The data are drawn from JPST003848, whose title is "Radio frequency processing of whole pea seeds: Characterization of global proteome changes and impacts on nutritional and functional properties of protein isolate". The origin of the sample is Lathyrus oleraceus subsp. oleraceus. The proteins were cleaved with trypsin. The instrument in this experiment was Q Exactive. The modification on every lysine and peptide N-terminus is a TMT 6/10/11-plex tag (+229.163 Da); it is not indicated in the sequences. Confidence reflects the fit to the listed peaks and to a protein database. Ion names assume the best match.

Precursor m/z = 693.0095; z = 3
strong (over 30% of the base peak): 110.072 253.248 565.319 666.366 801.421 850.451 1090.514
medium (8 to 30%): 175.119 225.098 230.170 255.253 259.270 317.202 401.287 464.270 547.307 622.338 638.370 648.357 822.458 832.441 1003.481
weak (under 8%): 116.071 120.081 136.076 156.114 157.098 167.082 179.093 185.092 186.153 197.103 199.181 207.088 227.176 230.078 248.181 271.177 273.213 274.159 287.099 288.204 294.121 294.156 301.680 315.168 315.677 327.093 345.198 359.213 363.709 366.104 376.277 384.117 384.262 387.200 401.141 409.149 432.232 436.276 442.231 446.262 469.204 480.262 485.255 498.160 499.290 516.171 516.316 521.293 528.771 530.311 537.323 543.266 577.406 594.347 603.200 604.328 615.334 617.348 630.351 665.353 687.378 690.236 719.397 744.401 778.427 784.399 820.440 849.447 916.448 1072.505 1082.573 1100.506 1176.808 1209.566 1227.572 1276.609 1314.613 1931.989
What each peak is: 110.072 (Imm-H); 801.421 (y8); 666.366 (b4); 850.451 (b6); 565.319 (b3); 1090.514 (y11); 175.119 (y1); 401.287 (y3); 230.170 (intact tag); 648.357 (b4-H2O); 464.270 (b2); 1003.481 (y10); 832.441 (b6-H2O); 822.458 (a6); 317.202 (b1); 638.370 (a4); 547.307 (b3-H2O); 225.098 (internal SH); 916.448 (y9); 436.276 (a2); 537.323 (a3); 1072.505 (y11-H2O); 1276.609 (b10); 271.177 (y2-NH3); 207.088 (internal SH-H2O); 197.103 (internal SH-CO); 157.098 (internal PS-CO); 120.081 (Imm-F); 288.204 (y2); 1209.566 (y12-H2O); 499.290 (y4-NH3); 744.401 (y7); 384.262 (y3-NH3); 199.181 (internal II-CO); 516.316 (y4); 687.378 (y6); 1227.572 (y12); 528.771 (b8-H2O^2+); 784.399 (y8-NH3); 227.176 (internal II); 1314.613 (y13); 287.099 (internal GND); 185.092 (internal PS); 167.082 (internal PS-H2O); 485.255 (b7-H2O^2+); 446.262 (b2-H2O); 230.078 (internal ND)
Candidate: SFTTPSHSSDGGGNDIIR
Reliability: firm
Mods: only the fixed ones
Theoretical neutral mass: 2076.0075 Da
Share of listed intensity explained: 73%
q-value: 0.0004
Neutral mass: 2076.007 Da
Order not shown by the fragments: G13-N14